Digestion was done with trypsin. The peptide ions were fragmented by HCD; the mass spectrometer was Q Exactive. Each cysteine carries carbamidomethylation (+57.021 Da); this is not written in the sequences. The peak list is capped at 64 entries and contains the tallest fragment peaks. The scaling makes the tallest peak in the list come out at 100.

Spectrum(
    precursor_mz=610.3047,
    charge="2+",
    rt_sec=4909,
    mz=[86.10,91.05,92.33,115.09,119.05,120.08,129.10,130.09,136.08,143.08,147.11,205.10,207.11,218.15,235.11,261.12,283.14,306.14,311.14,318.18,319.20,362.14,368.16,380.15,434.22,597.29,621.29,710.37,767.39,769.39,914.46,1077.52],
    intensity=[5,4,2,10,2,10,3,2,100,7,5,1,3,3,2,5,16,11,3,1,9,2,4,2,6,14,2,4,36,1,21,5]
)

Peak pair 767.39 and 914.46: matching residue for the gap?
With a residue mass of 147.07, phenylalanine (F) matches the gap of 147.07.

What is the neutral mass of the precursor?
It comes to 1218.595 Da, via (m/z − 1.00728) × 2.

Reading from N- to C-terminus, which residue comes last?
Lysine, written K.

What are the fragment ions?
147.11  y1
218.15  y2
319.20  y3
434.22  y4
597.29  y5
710.37  y6
767.39  y7
914.46  y8
1077.52  y9
143.08  b2
306.14  b3
129.10  y1-H2O
130.09  y1-NH3
115.09  a2
205.10  int FG
207.11  int AY-CO
235.11  int AY
283.14  int YF-CO
311.14  int YF
318.18  int FGI
362.14  int YDT-H2O
368.16  int YFG
380.15  int YDT
86.10  Imm-L/I
120.08  Imm-F
136.08  Imm-Y

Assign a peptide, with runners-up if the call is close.
AAYFGIYDTAK (confidence 0.99)

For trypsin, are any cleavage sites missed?
Missed cleavages: none.